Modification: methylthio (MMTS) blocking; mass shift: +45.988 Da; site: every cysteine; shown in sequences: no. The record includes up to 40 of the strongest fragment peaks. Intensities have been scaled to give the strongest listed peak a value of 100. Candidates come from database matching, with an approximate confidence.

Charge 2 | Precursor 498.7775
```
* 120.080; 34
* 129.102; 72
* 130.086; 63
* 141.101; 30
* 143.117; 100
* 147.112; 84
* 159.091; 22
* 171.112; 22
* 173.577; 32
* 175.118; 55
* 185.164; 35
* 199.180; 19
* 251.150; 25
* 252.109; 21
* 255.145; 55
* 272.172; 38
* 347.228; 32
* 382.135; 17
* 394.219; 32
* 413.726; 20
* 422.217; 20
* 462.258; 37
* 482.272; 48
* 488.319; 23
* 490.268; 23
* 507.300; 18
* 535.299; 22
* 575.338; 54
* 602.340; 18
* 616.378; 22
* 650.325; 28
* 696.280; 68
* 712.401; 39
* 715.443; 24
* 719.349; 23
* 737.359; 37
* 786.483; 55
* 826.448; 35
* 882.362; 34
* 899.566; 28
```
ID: GLNHLDSLK, very high, 99%
Chemical formula: C43H73N13O14
Precursor error: +0.5 ppm
Share of listed intensity explained: 54%
Bond coverage: 7 of 8
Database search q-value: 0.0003
Cleavage: one end was not made by the enzyme
Residues whose order the peaks leave open: G1-L2
Fragment assignments: 129.10 y_1-H2O, 130.09 y_1-NH3, 143.12 a_2, 147.11 y_1, 171.11 b_2, 251.15 int(HL), 252.11 int(NH), 347.23 y_3, 394.22 a_4, 413.73 y_7²⁺, 422.22 b_4, 462.26 y_4, 490.27 prec-NH3²⁺, 535.30 b_5, 575.34 y_5, 650.33 b_6, 712.40 y_6, 719.35 b_7-H2O, 737.36 b_7, 826.45 y_7

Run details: Material from Mus musculus was analysed. Experimental condition: material: lacrimal gland; strain: NOR/LtJ (NOD-derived); health: Sjögren's disease model (dry eye); time: 38 weeks of age; extract: urea lysate, S-Trap tryptic digest. Protease used: trypsin. The spectra come from Orbitrap Fusion ETD, and fragmentation was by HCD.